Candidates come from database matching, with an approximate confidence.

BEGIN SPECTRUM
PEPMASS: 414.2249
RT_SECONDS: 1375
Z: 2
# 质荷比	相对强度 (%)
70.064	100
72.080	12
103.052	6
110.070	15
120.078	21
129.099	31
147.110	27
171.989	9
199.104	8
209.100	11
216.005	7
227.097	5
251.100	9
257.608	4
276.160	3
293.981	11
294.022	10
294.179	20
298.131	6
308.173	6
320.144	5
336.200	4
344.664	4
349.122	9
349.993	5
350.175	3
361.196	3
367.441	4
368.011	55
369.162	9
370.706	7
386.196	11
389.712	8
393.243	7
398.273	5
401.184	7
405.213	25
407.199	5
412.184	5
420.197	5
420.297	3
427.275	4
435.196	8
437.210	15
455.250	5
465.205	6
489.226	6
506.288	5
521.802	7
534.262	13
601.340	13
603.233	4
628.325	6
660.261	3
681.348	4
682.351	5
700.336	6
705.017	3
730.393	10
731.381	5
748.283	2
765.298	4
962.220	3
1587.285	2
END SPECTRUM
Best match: PEAHVFK
Estimated probability: 0.95
Mods: none; Calculated mass: 826.4337 Da; Cleavages seen: 5 of 6; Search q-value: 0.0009; Specificity: one end was not made by the enzyme
Fragment ions: y1 (147.110) | y2 (294.179) | y3 (393.243) | y5 (601.340) | y6 (730.393) | b2 (227.097) | b4 (435.196) | b5 (534.262) | b4-H2O²⁺ (209.100) | a2 (199.104) | a4 (407.199) | p-H2O²⁺ (405.213) | EAHV internal (437.210) | imm. P (70.064) | imm. V (72.080) | imm. H (110.070) | imm. F (120.078)

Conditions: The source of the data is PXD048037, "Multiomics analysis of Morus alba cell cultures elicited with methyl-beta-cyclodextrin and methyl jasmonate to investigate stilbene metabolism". Organism(s): Morus alba. Sample conditions: material: suspension culture cells; extract: total protein, phenol extraction, tryptic digest. The enzyme used for digestion was trypsin. Fragmentation was carried out by CID, with 6550 iFunnel Q-TOF LC/MS as the instrument.